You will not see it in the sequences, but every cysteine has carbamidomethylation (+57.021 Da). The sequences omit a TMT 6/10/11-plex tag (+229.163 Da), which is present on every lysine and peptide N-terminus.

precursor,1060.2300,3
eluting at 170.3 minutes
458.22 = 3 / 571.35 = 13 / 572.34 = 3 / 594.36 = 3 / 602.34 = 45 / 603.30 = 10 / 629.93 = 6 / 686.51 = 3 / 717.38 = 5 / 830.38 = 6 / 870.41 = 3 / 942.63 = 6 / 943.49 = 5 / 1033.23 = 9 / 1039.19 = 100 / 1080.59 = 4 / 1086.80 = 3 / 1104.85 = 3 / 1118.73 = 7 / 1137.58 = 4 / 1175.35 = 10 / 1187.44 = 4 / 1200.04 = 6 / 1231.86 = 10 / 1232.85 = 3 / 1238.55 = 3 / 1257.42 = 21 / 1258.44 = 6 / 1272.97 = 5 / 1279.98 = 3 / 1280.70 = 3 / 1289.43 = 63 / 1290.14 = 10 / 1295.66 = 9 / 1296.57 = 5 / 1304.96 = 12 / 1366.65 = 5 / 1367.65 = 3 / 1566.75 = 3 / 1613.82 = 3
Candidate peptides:
* DLLPSDM[Oxidation]AVALLEAQAGTGHIIDPATSAR 99%
Formula: C134[13C]4H229N36[15N]O46S | Theoretical neutral mass: 3177.6543 Da | Precursor error: +4.4 ppm | Share of listed intensity explained: 55% | Bond coverage: 13 of 28 | Organism: Homo sapiens | Precursor neutral mass: 3177.668 Da
Labelled peaks:
458.22 = 3 "b(2)" / 571.35 = 13 "b(3)" / 572.34 = 3 "b(3) M+1" / 594.36 = 3 "n/a" / 602.34 = 45 "y(6)" / 603.30 = 10 "y(6) M+1" / 629.93 = 6 "n/a" / 686.51 = 3 "n/a" / 717.38 = 5 "y(7)" / 830.38 = 6 "y(8)" / 870.41 = 3 "b(6)" / 942.63 = 6 "b(16)^2" / 943.49 = 5 "n/a" / 1033.23 = 9 "n/a" / 1039.19 = 100 "n/a" / 1080.59 = 4 "y(10)" / 1086.80 = 3 "n/a" / 1104.85 = 3 "n/a" / 1118.73 = 7 "b(20)^2" / 1137.58 = 4 "y(11)" / 1175.35 = 10 "b(21)^2" / 1187.44 = 4 "n/a" / 1200.04 = 6 "n/a" / 1231.86 = 10 "b(22)^2" / 1232.85 = 3 "n/a" / 1238.55 = 3 "y(12)" / 1257.42 = 21 "n/a" / 1258.44 = 6 "n/a" / 1272.97 = 5 "n/a" / 1279.98 = 3 "n/a" / 1280.70 = 3 "n/a" / 1289.43 = 63 "b(23)^2" / 1290.14 = 10 "n/a" / 1295.66 = 9 "y(13)" / 1296.57 = 5 "y(13) M+1" / 1304.96 = 12 "y(26)^2" / 1366.65 = 5 "y(14)" / 1367.65 = 3 "y(14) M+1" / 1566.75 = 3 "n/a" / 1613.82 = 3 "b(13)"

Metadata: Origin (species): Homo sapiens. Digestion of the proteins employed trypsin. The measurements used Orbitrap Fusion as the mass spectrometer and CID for fragmentation. MS2 resolution: low (0.5 m/z tolerance).